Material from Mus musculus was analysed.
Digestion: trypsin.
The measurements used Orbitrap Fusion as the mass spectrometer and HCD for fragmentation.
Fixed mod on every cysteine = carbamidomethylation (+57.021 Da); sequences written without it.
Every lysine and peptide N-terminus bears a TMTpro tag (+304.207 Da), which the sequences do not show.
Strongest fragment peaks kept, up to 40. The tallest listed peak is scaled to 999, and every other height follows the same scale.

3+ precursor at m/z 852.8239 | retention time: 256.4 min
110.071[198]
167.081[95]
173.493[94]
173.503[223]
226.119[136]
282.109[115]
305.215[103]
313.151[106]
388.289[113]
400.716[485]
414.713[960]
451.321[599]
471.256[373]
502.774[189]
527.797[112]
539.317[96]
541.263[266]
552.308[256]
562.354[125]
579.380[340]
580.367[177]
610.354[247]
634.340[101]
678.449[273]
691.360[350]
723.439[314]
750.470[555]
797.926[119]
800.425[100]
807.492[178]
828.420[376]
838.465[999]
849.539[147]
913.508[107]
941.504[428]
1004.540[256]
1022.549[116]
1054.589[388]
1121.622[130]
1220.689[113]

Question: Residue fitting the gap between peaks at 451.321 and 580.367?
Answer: Gap: 129.046 | Match: glutamate (E) | Residue mass: 129.043

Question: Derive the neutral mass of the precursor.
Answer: 2555.450 Da, calculated as (m/z − 1.00728) × 3.

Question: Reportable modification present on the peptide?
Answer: The answer is no.

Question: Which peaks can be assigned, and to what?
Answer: 451.321 [y1] | 580.367 [y2] | 750.470 [y4] | 849.539 [y5] | 634.340 [b3] | 691.360 [b4] | 828.420 [b5] | 414.713 [b5(2+)] | 941.504 [b6] | 471.256 [b6(2+)] | 1054.589 [b7] | 527.797 [b7(2+)] | 797.926 [b12(2+)] | 562.354 [y2-18] | 800.425 [a5] | 913.508 [a6] | 226.119 [PQ internal] | 313.151 [PQS internal] | 541.263 [PQSLD internal] | 110.071 [imm(H)] | 305.215 [whole tag]

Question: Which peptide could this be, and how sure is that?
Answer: AEEGHLIPQSLDLVGLEK 0.99
Probably mixed in: YAAIDPSVVSAEELEVQK (3+), giving 539.317 [b2] | 579.380 [y2] | 610.354 [b3] | 678.449 [y3] | 723.439 [b4] | 807.492 [y4] | 838.465 [b5] | 1022.549 [b7] | 1121.622 [b8] | 1220.689 [b9]